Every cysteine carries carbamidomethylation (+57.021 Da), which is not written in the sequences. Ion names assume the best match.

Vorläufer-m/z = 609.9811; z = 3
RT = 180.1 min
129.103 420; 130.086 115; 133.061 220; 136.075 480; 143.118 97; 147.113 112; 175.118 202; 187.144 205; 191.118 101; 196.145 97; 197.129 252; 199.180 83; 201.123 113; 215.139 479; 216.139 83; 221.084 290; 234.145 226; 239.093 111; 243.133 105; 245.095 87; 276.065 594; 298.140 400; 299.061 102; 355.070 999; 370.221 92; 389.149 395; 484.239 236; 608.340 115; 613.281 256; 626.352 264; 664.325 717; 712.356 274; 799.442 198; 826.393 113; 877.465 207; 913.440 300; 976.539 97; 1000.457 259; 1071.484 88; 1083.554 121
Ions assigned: 136.075: imm. Y; 129.103: y1-H2O; 298.140: y5-H2O++; 913.440: y8; 712.356: y6; 626.352: b6-H2O; 1000.457: y9; 613.281: y5; 484.239: y4; 234.145: y2; 130.086: y1-NH3; 826.393: y7; 147.113: y1; 1071.484: y10
Call: QITTVTLASSNVESYSK (99%)
Elemental formula: C78H130N20O30
Theoretical neutral mass: 1826.9262 Da
Explained intensity: 37%
Bond coverage: 9 of 16
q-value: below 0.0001
Measured neutral mass: 1826.921 Da
Stretches of unproven order: Q1-L7, S14-Y15

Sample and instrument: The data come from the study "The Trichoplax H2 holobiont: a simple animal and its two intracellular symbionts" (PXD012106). Taxon: Trichoplax sp. H2. Recorded for this sample: material: whole animals. The proteins underwent trypsin digestion. How were the spectra acquired? On Q Exactive, using HCD.